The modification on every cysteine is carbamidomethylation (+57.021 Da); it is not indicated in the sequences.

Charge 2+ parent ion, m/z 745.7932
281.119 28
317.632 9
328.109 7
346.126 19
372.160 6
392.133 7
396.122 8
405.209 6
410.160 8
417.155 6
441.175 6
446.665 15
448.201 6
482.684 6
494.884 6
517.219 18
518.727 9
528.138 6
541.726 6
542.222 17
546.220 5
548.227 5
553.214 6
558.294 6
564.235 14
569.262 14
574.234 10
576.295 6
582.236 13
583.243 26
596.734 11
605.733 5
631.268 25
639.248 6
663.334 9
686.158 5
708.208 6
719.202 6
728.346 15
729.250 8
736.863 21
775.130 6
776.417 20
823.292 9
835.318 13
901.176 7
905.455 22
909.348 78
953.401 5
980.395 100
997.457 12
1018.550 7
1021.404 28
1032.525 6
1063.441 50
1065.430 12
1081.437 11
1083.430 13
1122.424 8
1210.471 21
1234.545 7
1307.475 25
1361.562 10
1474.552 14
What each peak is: y3 +EDF 410.16; y5 +AT 582.24; b4 517.22; b5 +N 631.27; b7 +DY 909.35; b8 +A 980.40; b9 +T 1081.44; b10 +E 1210.47; b10 2+ 605.73; y5-H2O 564.24; b6-NH3 729.25; b7-NH3 2+ 446.67; b9-H2O 1063.44; b10-H2O 2+ 596.73; b11-H2O 1307.48; internal TED 346.13
Potential peptides: {"CRAENDYATEDF": "98%"}
Modifications: only the fixed ones
Molecular formula: C61H87N17O25S
Monoisotopic mass: 1489.5780 Da
Explained intensity: 47%
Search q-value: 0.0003
Taxon: Flavobacterium johnsoniae
Observed mass: 1489.572 Da

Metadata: Species: Flavobacterium johnsoniae. Proteins were digested with trypsin. Instrument: timsTOF Pro.